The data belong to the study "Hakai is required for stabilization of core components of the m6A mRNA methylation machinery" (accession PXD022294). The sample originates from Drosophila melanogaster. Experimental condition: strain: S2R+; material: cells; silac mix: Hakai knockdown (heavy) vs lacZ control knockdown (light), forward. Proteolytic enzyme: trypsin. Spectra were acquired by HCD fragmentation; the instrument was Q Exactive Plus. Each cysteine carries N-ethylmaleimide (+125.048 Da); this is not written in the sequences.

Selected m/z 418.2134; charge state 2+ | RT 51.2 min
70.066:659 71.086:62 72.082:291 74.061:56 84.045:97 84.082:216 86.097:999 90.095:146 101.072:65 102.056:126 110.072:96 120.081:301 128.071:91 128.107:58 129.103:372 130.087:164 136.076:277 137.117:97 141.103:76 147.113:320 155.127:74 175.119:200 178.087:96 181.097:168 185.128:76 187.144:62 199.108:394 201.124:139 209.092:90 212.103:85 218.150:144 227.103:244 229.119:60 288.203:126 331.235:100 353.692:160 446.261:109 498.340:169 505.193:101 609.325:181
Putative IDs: {"(+26.02)-EAYDLAK": "probable"}
Modifications: an acetaldehyde adduct on the N-terminus; Calculated monoisotopic mass: 834.4123 Da; Intensity explained: 59%; Backbone bonds with an ion: 5 of 6; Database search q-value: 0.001; Precursor neutral mass: 834.412 Da; Stretches of unproven order: E1-A2
Fragment annotation: 84.045 [immonium E-H2O] | 84.082 [immonium K-NH3] | 86.097 [immonium L/I] | 102.056 [immonium E] | 128.071 [a1+] | 129.103 [y1-H2O+] | 130.087 [y1-NH3+] | 136.076 [immonium Y] | 147.113 [y1+] | 185.128 [internal LA] | 199.108 [a2+] | 201.124 [y2-NH3+] | 209.092 [b2-H2O+] | 218.150 [y2+] | 227.103 [b2+] | 229.119 [internal DL] | 331.235 [y3+] | 446.261 [y4+] | 505.193 [b4+] | 609.325 [y5+]